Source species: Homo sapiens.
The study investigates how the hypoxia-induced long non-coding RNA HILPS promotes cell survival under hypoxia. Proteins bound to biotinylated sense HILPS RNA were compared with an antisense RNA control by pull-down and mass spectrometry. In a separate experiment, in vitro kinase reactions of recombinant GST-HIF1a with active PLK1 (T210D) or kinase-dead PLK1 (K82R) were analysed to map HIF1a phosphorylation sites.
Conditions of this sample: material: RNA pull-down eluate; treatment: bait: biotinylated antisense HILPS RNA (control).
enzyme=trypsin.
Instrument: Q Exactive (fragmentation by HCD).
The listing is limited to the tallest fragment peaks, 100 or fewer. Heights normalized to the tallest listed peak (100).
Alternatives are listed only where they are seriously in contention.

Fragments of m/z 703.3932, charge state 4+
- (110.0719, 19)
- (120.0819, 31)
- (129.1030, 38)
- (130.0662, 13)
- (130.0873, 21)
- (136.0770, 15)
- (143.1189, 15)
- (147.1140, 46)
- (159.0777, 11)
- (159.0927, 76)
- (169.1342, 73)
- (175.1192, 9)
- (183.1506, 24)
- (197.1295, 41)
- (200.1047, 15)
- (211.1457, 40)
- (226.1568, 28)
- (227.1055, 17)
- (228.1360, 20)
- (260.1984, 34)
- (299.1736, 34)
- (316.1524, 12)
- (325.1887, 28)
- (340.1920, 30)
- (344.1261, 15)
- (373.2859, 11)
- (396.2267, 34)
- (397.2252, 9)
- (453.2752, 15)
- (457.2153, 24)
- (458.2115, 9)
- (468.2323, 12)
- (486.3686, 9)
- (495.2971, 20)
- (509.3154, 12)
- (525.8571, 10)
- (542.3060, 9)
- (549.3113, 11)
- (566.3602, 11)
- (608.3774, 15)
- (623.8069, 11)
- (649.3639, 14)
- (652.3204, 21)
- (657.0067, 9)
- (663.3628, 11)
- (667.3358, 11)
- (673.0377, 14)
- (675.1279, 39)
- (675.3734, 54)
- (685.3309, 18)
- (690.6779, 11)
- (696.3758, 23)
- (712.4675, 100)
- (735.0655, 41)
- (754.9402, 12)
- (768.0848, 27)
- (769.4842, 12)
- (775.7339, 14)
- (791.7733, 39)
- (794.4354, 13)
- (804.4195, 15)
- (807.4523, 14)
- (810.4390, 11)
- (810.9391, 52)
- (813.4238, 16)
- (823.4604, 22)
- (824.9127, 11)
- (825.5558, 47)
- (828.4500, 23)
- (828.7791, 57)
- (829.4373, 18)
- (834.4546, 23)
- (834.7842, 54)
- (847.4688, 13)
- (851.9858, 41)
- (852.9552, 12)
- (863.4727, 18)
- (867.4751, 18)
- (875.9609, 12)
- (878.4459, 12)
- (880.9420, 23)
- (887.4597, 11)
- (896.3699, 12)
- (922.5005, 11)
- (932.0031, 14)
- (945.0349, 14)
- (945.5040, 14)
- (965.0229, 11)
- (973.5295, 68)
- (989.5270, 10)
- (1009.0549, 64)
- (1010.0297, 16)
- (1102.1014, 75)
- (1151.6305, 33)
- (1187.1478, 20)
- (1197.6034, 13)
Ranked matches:
- IPVQAVWAGWGHASE[Carbamidomethyl]NPKLPELLLK	50%
- IPVQAVWAGWGH[Carbamidomethyl]ASENPKLPELLLK	15%
- IPVQAVWAGWGHASENPK[Carbamidomethyl]LPELLLK	5%
These differ only in where the modification sits.
Observed mass: 2809.544 Da
Identified fragments, assuming the first: y1 = 147.1140; y2 = 260.1984; y3 = 373.2859; y4 = 486.3686; y6 = 712.4675; y7 = 825.5558; y9^2 = 525.8571; y13^2 = 754.9402; y14^2 = 823.4604; y14^3 = 549.3113; y15^2 = 851.9858; y16^2 = 945.0349; y17^2 = 973.5295; y17^3 = 649.3639; y18^2 = 1009.0549; y18^3 = 673.0377; y19^2 = 1102.1014; y19^3 = 735.0655; y20^2 = 1151.6305; y20^3 = 768.0848; y21^2 = 1187.1478; y21^3 = 791.7733; y22^3 = 834.4546; y23^3 = 867.4751; y24^4 = 675.1279; b2 = 211.1457; b5 = 509.3154; b6 = 608.3774; b9 = 922.5005; b16^2 = 880.9420; b21^3 = 775.7339; b22^3 = 813.4238; y1-H2O = 129.1030; y1-NH3 = 130.0873; y17-NH3^2 = 965.0229; b8-H2O = 847.4688; a2 = 183.1506; AS internal = 159.0777; PV-CO internal = 169.1342; PV internal = 197.1295; QA internal = 200.1047; PK internal = 226.1568; PE internal = 227.1055; VQ internal = 228.1360; VQA internal = 299.1736; PVQ internal = 325.1887; LPE internal = 340.1920; PVQA internal = 396.2267; LPEL internal = 453.2752; PVQAV internal = 495.2971; PELLL internal = 566.3602; imm. H = 110.0719; imm. W = 159.0927; y24^4 isotope = 675.3734; y22^3 isotope = 834.7842